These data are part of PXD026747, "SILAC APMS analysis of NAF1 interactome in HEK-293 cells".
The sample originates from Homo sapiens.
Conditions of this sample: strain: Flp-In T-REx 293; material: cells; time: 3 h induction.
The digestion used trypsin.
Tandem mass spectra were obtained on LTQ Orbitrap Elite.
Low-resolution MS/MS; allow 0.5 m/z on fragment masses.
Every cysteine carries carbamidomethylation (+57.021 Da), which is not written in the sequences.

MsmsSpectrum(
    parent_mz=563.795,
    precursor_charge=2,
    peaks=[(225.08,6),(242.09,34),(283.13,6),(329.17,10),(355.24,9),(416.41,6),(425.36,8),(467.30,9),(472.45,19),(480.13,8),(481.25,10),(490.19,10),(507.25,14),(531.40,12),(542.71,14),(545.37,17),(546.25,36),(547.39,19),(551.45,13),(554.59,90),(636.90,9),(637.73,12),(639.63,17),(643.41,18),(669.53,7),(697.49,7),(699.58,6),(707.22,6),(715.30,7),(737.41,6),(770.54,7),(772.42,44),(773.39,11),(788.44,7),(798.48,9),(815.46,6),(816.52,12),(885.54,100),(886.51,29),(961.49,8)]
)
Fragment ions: 643.41 -> y5, 772.42 -> y6, 885.54 -> y7, 507.25 -> y8(2+), 242.09 -> b2, 355.24 -> b3, 225.08 -> b2-17, 467.30 -> b4-17, 554.59 -> parent-18(2+), 773.39 -> y6 iso1, 886.51 -> y7 iso1
Likeliest peptide: LQIEDFEAR(+6.02), very strong
Taxon: Homo sapiens
Residues the ladder does not order: D5-R9